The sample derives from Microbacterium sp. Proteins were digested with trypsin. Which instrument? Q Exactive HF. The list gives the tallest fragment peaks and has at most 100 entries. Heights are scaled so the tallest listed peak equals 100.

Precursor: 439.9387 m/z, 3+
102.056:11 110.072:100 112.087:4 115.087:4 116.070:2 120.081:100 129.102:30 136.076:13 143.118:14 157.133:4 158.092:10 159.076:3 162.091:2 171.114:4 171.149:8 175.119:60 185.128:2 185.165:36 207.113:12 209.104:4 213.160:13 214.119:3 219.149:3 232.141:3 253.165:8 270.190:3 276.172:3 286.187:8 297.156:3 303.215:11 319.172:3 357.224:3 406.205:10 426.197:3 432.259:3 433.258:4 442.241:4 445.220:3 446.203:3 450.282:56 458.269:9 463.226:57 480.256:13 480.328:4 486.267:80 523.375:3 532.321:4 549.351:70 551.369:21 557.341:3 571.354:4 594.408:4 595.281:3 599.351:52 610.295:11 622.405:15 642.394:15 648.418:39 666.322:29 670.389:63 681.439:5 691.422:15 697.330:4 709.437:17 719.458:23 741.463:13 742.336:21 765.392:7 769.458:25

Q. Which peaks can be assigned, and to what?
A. 102.056 -> immonium E, 112.087 -> immonium R-NH3, 120.081 -> b2-NH3^2, 143.118 -> int(AV-CO), 157.133 -> int(IA-CO), 158.092 -> y1-NH3, 171.114 -> int(AV), 175.119 -> y1, 185.128 -> int(IA), 276.172 -> int(FK), 286.187 -> y2-NH3, 303.215 -> y2, 357.224 -> b3, 433.258 -> y3-NH3, 450.282 -> y3, 458.269 -> a4, 486.267 -> b4, 532.321 -> y4-NH3, 549.351 -> y4, 571.354 -> a5, 599.351 -> b5, 642.394 -> a6, 648.418 -> y5, 670.389 -> b6, 719.458 -> y6, 741.463 -> a7, 769.458 -> b7

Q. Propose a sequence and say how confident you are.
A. RVTEIAVVFKR - 0.99
Likely also present: LRPLAASFGSSGR, 3+, precursor 440.25. Ions: 232.141 -> y2, 270.190 -> b2, 319.172 -> y3, 406.205 -> y4, 463.226 -> y5, 480.328 -> b4, 551.369 -> b5, 610.295 -> y6, 622.405 -> b6, 697.330 -> y7, 709.437 -> b7